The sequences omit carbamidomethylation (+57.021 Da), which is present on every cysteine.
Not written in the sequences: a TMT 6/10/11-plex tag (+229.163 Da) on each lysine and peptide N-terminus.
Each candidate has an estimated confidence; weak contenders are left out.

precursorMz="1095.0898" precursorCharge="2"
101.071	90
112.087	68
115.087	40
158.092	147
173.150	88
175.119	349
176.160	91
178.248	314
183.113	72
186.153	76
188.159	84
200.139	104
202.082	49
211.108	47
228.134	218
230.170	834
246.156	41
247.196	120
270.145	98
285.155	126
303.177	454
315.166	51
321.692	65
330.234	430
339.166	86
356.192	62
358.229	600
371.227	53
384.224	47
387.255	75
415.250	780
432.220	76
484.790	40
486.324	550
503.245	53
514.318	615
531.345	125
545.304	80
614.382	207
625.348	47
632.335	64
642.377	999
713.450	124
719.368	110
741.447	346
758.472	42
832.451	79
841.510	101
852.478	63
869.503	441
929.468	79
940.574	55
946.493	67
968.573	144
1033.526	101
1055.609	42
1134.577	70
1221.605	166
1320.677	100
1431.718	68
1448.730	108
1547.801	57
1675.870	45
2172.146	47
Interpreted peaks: y1 at 175.12 | y2 at 246.16 | y3 at 303.18 | y4 at 432.22 | y5 at 545.30 | y6 at 632.34 | y7 at 719.37 | y8 at 832.45 | y9 at 946.49 | y10 at 1033.53 | y11 at 1134.58 | y12 at 1221.61 | y13 at 1320.68 | y14 at 1448.73 | y15 at 1547.80 | y16 at 1675.87 | b1 at 358.23 | b2 at 415.25 | b3 at 514.32 | b4 at 642.38 | b5 at 741.45 | b6 at 869.50 | b7 at 968.57 | b8 at 1055.61 | y1-NH3 at 158.09 | y9-NH3 at 929.47 | y14-NH3 at 1431.72 | b4-NH3 at 625.35 | b6-NH3 at 852.48 | a1 at 330.23 | a2 at 387.26 | a3 at 486.32 | a4 at 614.38 | a5 at 713.45 | a6 at 841.51 | a7 at 940.57 | int VQ-CO at 200.14 | int SN at 202.08 | int VQ at 228.13 | int GVQ at 285.16 | int QVS at 315.17 | int QVQ at 356.19 | int GVQV at 384.22 | immonium Q at 101.07 | immonium R-NH3 at 112.09 | intact tag at 230.17
Match: QGVQVQVSTSNISSLEGAR
How sure: 99%
Molecular formula: C88[13C]4H158N27[15N]O33 | Calculated mass: 2188.1651 Da | Error: -0.0 ppm | Explained intensity: 86% | Bonds covered: 18 of 18 | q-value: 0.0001 | From protein: Fatty acid synthase (FASN, P49327) | Protein positions: 1935-1953 | Measured neutral mass: 2188.165 Da | Order not shown by the fragments: none

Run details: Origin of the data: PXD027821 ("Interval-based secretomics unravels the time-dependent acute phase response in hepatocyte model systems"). Sample organism: Homo sapiens. Recorded for this sample: material: secretome (cell culture supernatant). The protease here was trypsin. Measured on Q Exactive.